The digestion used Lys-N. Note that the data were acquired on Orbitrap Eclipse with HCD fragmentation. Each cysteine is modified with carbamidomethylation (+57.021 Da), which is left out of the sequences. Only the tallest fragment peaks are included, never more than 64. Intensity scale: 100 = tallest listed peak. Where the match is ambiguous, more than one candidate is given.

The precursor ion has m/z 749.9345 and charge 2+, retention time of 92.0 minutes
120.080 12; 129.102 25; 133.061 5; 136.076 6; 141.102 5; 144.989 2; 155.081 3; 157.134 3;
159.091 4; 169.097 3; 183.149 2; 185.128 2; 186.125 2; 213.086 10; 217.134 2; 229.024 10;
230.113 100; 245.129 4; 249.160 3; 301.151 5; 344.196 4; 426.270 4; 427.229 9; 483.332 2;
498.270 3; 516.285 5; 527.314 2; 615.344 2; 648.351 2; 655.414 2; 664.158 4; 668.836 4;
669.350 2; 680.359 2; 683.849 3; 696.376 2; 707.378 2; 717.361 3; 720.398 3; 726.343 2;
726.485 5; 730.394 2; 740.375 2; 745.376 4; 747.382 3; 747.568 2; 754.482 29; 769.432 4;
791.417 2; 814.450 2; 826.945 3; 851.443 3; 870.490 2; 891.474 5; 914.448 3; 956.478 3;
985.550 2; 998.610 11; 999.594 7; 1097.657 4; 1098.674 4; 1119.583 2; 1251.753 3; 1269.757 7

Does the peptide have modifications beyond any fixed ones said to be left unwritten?
No reportable modification.

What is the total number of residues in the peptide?
Residue count: 15.

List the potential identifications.
1. KVAALTGLPFVTAPN	0.99

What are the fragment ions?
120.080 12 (Imm-F); 129.102 25 (none); 133.061 5 (y1); 136.076 6 (none); 141.102 5 (internal-AP-CO); 144.989 2 (none); 155.081 3 (none); 157.134 3 (internal-AL-CO);
159.091 4 (none); 169.097 3 (internal-AP); 183.149 2 (none); 185.128 2 (internal-AL); 186.125 2 (none); 213.086 10 (y2-NH3); 217.134 2 (internal-PF-CO); 229.024 10 (none);
230.113 100 (y2); 245.129 4 (internal-PF); 249.160 3 (none); 301.151 5 (y3); 344.196 4 (internal-PFV); 426.270 4 (b9(2+)); 427.229 9 (none); 483.332 2 (b5);
498.270 3 (none); 516.285 5 (internal-PFVTA); 527.314 2 (none); 615.344 2 (none); 648.351 2 (none); 655.414 2 (none); 664.158 4 (none); 668.836 4 (none);
669.350 2 (none); 680.359 2 (none); 683.849 3 (none); 696.376 2 (none); 707.378 2 (none); 717.361 3 (none); 720.398 3 (none); 726.343 2 (none);
726.485 5 (a8); 730.394 2 (none); 740.375 2 (none); 745.376 4 (y7); 747.382 3 (none); 747.568 2 (none); 754.482 29 (b8); 769.432 4 (none);
791.417 2 (none); 814.450 2 (none); 826.945 3 (none); 851.443 3 (none); 870.490 2 (none); 891.474 5 (none); 914.448 3 (none); 956.478 3 (none);
985.550 2 (none); 998.610 11 (b10); 999.594 7 (none); 1097.657 4 (b11); 1098.674 4 (none); 1119.583 2 (none); 1251.753 3 (b13-H2O); 1269.757 7 (b13)

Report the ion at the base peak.
Assignment for m/z 230.113: y2, i.e. the last 2 residues (PN), charge 1+.

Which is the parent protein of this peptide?
Fumarate hydratase, mitochondrial (FH, P07954), residues 296 to 310.

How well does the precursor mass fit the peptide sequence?
A theoretical m/z of 749.9350 puts the error at -0.7 ppm.

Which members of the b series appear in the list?
b5, b8, b9, b10, b11 and b13.